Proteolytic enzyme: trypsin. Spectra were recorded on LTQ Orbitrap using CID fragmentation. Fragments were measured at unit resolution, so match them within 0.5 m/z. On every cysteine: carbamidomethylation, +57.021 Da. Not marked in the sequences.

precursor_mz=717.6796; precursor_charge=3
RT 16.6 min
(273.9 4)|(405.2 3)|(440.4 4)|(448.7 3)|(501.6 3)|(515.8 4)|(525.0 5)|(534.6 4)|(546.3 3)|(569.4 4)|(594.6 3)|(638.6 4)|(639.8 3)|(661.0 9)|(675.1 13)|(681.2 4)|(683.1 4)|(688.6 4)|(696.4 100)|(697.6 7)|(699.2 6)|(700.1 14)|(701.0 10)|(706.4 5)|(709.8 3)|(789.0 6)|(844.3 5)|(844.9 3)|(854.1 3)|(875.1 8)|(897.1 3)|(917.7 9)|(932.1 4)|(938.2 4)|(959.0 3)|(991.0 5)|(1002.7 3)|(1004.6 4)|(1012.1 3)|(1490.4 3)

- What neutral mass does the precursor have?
  Neutral mass: 2150.017 Da; formula: (m/z − 1.00728) × 3.

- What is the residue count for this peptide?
  Number of residues: 18.

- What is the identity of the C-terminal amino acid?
  The residue is lysine (K).

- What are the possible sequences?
  AVM[Oxidation]EQLGM[Oxidation]RVEVDDRNEK (99%)

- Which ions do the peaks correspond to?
  - 661.0: y16 3+ or y5
- 917.7: y15 2+
- 875.1: y7 or b8-NH3
- 789.0: y13 2+
- 991.0: y16 2+
- 525.0: b9 2+
- 515.8: b9-H2O 2+
- 546.3: y4

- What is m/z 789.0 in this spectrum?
  m/z 789.0 is y13 2+: the last 13 residues (LGMRVEVDDRNEK), charge 2+.